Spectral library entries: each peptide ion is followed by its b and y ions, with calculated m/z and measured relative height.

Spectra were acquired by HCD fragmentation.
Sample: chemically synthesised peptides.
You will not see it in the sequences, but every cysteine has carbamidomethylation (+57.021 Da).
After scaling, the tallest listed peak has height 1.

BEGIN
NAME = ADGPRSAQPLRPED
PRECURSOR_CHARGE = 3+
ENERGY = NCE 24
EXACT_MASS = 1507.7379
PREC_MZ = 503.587
134.045 0.02 y1
187.071 0.15 b2
244.093 0.03 b3
328.162 0.07 b7^2+
360.140 0.04 y3
363.693 0.51 y6^2+
392.191 0.34 b8^2+
440.717 0.02 b9^2+
497.247 0.02 b5
516.241 0.06 y4
575.310 0.04 b11^2+
584.279 0.01 b6
629.325 0.07 y5
633.333 0.07 y11^2+
655.316 0.19 b7
661.844 0.39 y12^2+
688.357 0.04 b13^2+
719.358 0.13 y13^2+
726.378 1.00 y6
783.374 0.18 b8
854.437 0.01 y7
END

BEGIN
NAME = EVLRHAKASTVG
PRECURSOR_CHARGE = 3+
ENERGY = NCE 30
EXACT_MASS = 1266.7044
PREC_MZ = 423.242
175.108 0.25 y2
229.118 0.14 b2
353.703 0.06 b6^2+
417.751 0.14 b7^2+
453.269 0.31 b8^2+
496.785 0.12 b9^2+
498.303 0.14 b4
520.304 0.45 y10^2+
547.309 1.00 b10^2+
635.362 0.12 b5
706.399 0.34 b6
834.494 0.06 b7
END

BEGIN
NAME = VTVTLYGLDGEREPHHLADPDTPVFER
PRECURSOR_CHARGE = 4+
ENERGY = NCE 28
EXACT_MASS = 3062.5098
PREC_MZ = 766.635
175.119 0.12 y1
201.123 0.52 b2
226.119 0.02 y3^2+
324.179 0.12 y5^2+
401.239 0.08 b4
451.230 0.09 y3
480.743 0.04 y8^2+
550.298 0.07 y4
630.317 0.03 y11^2+
639.318 0.04 y16^3+
647.351 0.23 y5
698.846 0.18 y12^2+
734.371 0.08 b20^3+
748.399 0.37 y6
777.377 0.04 y20^3+
796.384 0.37 y21^3+
815.902 0.14 y14^2+
850.738 0.39 y22^3+
863.426 0.04 y7
888.433 0.18 y23^3+
902.952 0.26 b16^2+
922.116 0.55 y24^3+
955.138 0.36 y25^3+
958.474 0.07 y16^2+
960.479 1.00 y8
988.821 0.15 y26^3+
1051.506 0.11 y18^2+
1052.526 0.11 b19^2+
1075.505 0.16 y9
1109.020 0.06 y19^2+
1146.543 0.27 y10
1148.583 0.04 b11
1194.072 0.06 y21^2+
1259.627 0.16 y11
1275.604 0.06 y22^2+
END

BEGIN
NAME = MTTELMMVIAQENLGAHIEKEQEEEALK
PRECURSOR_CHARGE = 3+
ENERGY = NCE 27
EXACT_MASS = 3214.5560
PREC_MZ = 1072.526
147.113 0.17 y1
233.095 0.15 b2
260.197 0.09 y2
331.234 0.13 y3
460.277 0.09 y4
463.186 0.34 b4
576.270 0.38 b5
673.346 0.08 y11^2+
707.310 0.28 b6
718.362 0.06 y6
838.351 0.11 b7
846.420 0.13 y7
919.468 0.17 y16^2+
937.419 0.15 b8
975.463 0.13 y8
983.989 0.15 y17^2+
1048.019 0.28 y18^2+
1050.503 0.09 b9
1083.537 1.00 y19^2+
1103.558 0.09 y9
1140.079 0.89 y20^2+
1189.614 0.55 y21^2+
1232.600 0.13 y10
1249.599 0.06 b11
1255.134 0.51 y22^2+
1320.654 0.51 y23^2+
1345.685 0.09 y11
1377.196 0.09 y24^2+
1482.743 0.08 y12
1610.802 0.06 y14
END

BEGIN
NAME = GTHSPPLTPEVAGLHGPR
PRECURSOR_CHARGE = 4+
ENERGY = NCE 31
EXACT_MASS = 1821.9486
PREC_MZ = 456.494
175.119 0.07 y1
233.630 0.26 y4^2+
240.614 0.11 b5^2+
272.172 0.08 y2
289.140 0.27 b6^2+
290.172 0.04 y5^2+
296.135 0.08 b3
318.682 0.09 y6^2+
329.193 0.52 y3
344.858 0.93 y10^3+
345.682 0.03 b7^2+
354.201 0.24 y7^2+
378.540 0.05 y11^3+
383.167 0.23 b4
396.206 0.08 b8^2+
403.735 0.36 y8^2+
466.252 0.40 y4
468.257 0.28 y9^2+
480.220 0.16 b5
516.783 1.00 y10^2+
550.286 0.04 b17^3+
567.307 0.16 y11^2+
577.273 0.04 b6
579.336 0.09 y5
589.316 0.03 y17^3+
594.306 0.01 b12^2+
636.358 0.51 y6
690.357 0.36 b7
707.395 0.78 y7
791.405 0.07 b8
806.463 0.60 y8
935.506 0.27 y9
END

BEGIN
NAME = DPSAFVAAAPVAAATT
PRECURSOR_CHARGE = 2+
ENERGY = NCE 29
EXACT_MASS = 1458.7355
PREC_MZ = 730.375
120.066 0.09 y1
213.087 0.09 b2
221.113 0.41 y2
292.150 0.03 y3
300.119 0.19 b3
371.156 0.34 b4
434.225 0.02 y5
518.225 0.63 b5
617.293 0.51 b6
630.346 0.13 y7
688.330 0.34 b7
701.383 0.04 y8
759.367 0.43 b8
830.404 1.00 b9
927.457 0.08 b10
1026.526 0.12 b11
1097.563 0.11 b12
1168.600 0.06 b13
END